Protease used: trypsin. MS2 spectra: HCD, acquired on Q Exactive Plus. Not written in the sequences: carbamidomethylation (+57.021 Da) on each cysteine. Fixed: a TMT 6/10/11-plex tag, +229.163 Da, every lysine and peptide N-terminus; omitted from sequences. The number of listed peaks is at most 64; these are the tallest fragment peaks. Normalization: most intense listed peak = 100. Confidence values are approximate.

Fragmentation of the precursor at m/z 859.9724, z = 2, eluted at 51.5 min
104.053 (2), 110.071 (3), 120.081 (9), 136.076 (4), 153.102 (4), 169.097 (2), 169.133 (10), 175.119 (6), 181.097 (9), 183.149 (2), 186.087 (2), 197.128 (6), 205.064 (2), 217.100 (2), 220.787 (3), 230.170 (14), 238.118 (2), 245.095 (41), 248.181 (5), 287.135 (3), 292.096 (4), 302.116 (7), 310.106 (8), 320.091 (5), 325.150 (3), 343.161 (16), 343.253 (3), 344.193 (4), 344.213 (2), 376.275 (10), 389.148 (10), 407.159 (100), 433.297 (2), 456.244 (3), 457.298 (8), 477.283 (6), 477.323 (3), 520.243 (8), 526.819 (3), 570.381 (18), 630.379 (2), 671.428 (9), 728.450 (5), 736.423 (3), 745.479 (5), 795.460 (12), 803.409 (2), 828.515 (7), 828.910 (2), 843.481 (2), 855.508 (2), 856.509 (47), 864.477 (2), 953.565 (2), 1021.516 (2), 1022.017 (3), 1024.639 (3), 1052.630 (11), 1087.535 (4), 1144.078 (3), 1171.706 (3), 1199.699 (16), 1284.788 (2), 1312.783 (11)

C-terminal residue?
That is serine (S).

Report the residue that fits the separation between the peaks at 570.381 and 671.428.
The gap comes to 101.047. The residue that fits is threonine (T), residue mass 101.048.

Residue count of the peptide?
14 residues in total.

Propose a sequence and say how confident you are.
{"NLITGQPVFLPM[Oxidation]GS": "99%"}

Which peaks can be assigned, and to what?
104.05 [imm M]; 120.08 [imm F]; 169.13 [int PV-CO]; 186.09 [int GQ]; 197.13 [int PV]; 205.06 [int M[Oxidation]G]; 217.10 [int PM[Oxidation]-CO]; 230.17 [tag ion]; 245.10 [int PM[Oxidation]]; 287.14 [int TGQ]; 292.10 [y3-H2O]; 302.12 [int PM[Oxidation]G]; 310.11 [y3]; 343.16 [y4-CH4SO]; 344.21 [b1]; 389.15 [y4-H2O]; 407.16 [y4]; 456.24 [y5-CH4SO]; 457.30 [b2]; 520.24 [y5]; 570.38 [b3]; 671.43 [b4]; 728.45 [b5]; 828.52 [a6]; 856.51 [b6]; 953.57 [b7]; 1024.64 [a8]; 1052.63 [b8]; 1171.71 [a9]; 1199.70 [b9]; 1284.79 [a10]; 1312.78 [b10]

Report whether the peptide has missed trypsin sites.
Missed cleavages: none.